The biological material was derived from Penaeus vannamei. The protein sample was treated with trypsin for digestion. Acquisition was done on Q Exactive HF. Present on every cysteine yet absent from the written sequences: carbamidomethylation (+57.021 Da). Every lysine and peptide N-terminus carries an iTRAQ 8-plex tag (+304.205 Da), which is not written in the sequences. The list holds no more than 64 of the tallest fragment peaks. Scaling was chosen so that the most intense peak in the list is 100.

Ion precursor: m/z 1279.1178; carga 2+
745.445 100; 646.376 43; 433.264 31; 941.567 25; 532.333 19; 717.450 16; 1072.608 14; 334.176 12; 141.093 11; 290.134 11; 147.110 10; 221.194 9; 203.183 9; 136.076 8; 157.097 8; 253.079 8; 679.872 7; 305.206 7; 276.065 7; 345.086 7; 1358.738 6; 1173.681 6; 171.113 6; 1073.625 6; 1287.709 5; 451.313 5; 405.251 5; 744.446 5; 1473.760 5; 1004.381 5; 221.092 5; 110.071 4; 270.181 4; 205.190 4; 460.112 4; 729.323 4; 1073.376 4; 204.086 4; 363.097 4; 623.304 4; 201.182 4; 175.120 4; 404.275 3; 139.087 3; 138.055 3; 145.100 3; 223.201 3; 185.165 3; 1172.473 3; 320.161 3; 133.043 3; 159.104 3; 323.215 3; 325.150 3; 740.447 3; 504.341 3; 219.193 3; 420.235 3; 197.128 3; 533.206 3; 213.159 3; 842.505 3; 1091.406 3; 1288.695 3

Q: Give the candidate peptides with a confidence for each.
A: QVNVPVMTNADCDSVYGIVGD, high

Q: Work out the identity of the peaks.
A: 745.445 = b4, 646.376 = b3, 433.264 = b1, 941.567 = b6, 532.333 = b2, 717.450 = a4, 1072.608 = b7, 334.176 = YGI internal, 290.134 = y3, 136.076 = Y immonium, 157.097 = VG internal, 276.065 = DC internal, 345.086 = CDS-H2O internal, 1358.738 = b10, 1173.681 = b8, 171.113 = GI internal, 1287.709 = b9, 1473.760 = b11, 221.092 = YG internal, 270.181 = GIV internal, 363.097 = CDS internal, 623.304 = y6, 185.165 = IV-CO internal, 320.161 = VYG internal, 133.043 = C(cam) immonium, 504.341 = a2, 197.128 = VP internal, 213.159 = IV internal, 842.505 = b5